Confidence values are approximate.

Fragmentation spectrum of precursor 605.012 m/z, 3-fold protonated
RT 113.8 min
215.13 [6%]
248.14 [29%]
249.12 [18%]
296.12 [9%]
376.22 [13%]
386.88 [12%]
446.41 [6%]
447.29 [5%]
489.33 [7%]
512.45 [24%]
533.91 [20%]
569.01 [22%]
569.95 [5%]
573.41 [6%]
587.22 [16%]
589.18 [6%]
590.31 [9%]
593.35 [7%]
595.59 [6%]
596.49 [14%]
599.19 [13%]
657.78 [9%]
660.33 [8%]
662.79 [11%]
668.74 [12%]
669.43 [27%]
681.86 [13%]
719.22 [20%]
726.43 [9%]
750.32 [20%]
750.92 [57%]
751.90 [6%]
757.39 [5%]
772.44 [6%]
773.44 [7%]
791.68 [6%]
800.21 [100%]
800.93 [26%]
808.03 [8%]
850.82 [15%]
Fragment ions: {"y1+ +K[+229.1629]": 376.22, "y2+ +L": 489.33, "y7++": 569.01, "y9++ +EA": 668.74, "y10++ +Y": 750.32, "y11++ +V": 800.21, "y11+++": 533.91, "y12++ +T": 850.82, "b2+ +IT": 215.13, "b11++": 662.79, "b12++ +L": 719.22, "b3-H2O+": 296.12, "b7-H2O++ or y4++": 386.88, "y6++ or b9-H2O++": 512.45, "p-H2O+++": 599.19}
Putative peptide: ITVYEALNHPWLK[+229.1629]
How sure: confident
Close rivals: -
Calculated mass: 1812.0137 Da
Intensity explained: 49%
Cleavages seen: 7 of 12
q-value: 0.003
Protein match: Peripheral plasma membrane protein CASK (CASK, O14936)
Position in protein: 265-277
Taxon: Homo sapiens
Observed mass: 1812.014 Da
Residues the ladder does not order: E5-A6, L7-W11

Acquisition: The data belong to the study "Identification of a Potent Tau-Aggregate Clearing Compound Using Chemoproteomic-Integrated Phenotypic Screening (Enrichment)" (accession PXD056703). Species of origin: Homo sapiens. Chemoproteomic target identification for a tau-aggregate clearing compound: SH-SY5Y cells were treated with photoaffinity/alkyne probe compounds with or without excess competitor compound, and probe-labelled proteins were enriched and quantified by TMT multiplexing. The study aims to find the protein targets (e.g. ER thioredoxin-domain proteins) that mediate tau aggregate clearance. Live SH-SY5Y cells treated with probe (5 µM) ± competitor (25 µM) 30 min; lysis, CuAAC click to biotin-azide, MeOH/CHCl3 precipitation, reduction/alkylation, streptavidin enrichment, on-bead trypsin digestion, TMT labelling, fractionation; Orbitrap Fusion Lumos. Conditions of this sample: strain: SH-SY5Y; material: cell lysate; extract: streptavidin enrichment of probe-labelled proteins. Proteins were cut into peptides with trypsin. Peptides were fragmented with CID and the spectra were recorded on Orbitrap Fusion Lumos. The fragment scans are low resolution (about ±0.5 m/z).